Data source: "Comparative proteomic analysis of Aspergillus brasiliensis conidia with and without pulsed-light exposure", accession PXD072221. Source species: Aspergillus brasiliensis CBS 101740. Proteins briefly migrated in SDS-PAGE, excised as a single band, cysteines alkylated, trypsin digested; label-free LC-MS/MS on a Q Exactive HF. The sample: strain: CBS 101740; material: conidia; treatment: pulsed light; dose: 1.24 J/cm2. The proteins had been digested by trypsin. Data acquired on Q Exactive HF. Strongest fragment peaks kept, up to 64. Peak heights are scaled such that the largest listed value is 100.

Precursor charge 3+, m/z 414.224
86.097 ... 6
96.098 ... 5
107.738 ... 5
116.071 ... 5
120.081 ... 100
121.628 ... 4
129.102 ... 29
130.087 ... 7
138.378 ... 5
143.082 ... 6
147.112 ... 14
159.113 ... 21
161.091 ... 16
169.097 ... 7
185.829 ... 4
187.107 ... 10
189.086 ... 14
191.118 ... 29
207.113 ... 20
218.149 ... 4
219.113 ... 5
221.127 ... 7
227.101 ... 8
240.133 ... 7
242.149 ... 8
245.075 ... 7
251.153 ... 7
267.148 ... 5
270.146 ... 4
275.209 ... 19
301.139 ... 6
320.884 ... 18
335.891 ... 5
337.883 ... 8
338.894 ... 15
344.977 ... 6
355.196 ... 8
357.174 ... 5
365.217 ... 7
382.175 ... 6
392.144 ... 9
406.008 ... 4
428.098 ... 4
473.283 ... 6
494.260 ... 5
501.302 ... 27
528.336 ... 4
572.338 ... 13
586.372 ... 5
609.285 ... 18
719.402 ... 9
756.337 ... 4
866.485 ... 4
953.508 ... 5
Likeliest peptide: TSVSFFAPEKK (99%)
Theoretical neutral mass: 1239.6499 Da; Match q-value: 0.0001; Measured neutral mass: 1239.650 Da; Stretches of unproven order: T1-S2, P8-E9
Annotation: [(147.112, "y1"), (275.209, "y2"), (501.302, "y4"), (251.153, "y4^2"), (572.338, "y5"), (719.402, "y6"), (866.485, "y7"), (953.508, "y8"), (189.086, "b2"), (129.102, "y1-18"), (130.087, "y1-17"), (242.149, "y4-18^2"), (270.146, "b3-18"), (357.174, "b4-18"), (161.091, "a2"), (159.113, "SV-28 internal"), (169.097, "AP internal"), (187.107, "SV internal"), (191.118, "FA-28 internal"), (219.113, "FA internal"), (227.101, "PE internal"), (355.196, "PEK internal"), (382.175, "SFF internal"), (120.081, "immonium F")]